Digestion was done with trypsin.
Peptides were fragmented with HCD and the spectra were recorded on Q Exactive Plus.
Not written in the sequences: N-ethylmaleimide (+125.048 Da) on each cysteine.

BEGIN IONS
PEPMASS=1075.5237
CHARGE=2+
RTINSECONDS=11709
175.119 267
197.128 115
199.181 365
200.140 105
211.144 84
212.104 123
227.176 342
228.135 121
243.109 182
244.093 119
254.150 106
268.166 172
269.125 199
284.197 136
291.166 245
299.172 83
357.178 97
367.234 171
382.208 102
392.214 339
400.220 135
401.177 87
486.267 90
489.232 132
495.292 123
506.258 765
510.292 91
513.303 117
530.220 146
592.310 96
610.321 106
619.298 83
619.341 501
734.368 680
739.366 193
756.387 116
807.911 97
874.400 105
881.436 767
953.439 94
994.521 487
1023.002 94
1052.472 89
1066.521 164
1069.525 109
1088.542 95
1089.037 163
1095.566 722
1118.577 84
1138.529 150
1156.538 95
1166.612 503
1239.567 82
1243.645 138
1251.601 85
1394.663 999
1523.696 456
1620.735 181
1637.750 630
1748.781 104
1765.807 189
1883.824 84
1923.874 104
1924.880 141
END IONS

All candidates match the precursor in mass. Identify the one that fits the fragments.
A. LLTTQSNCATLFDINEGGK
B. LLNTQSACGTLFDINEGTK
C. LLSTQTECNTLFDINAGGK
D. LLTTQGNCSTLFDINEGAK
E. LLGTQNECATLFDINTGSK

The answer is E. The matched b and y ions number 2 for A, 2 for B, 2 for C, 2 for D and 19 for E.

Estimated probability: 99%
Identified fragments: y3 = 291.166; y4 = 392.214; y5 = 506.258; y6 = 619.341; y7 = 734.368; y8 = 881.436; y9 = 994.521; y10 = 1095.566; y11 = 1166.612; y12 = 1394.663; y13 = 1523.696; y14 = 1637.750; y15 = 1765.807; y17 = 1923.874; b2 = 227.176; b3 = 284.197; b5 = 513.303; b7 = 756.387; b10 = 1156.538; y5-NH3 = 489.232; y14-NH3 = 1620.735; y15-NH3 = 1748.781; y15-H2O^2 = 874.400; y17-H2O^2 = 953.439; b4-H2O = 367.234; b5-H2O = 495.292; b6-NH3 = 610.321; b7-NH3 = 739.366; b10-H2O = 1138.529; b11-H2O = 1251.601; a2 = 199.181; precursor-H2O^2 = 1066.521; int(IN-CO) = 200.140; int(IN) = 228.135; int(QN) = 243.109; int(NE) = 244.093; int(LGTQ) = 400.220; int(GTQN) = 401.177; y17 13C = 1924.880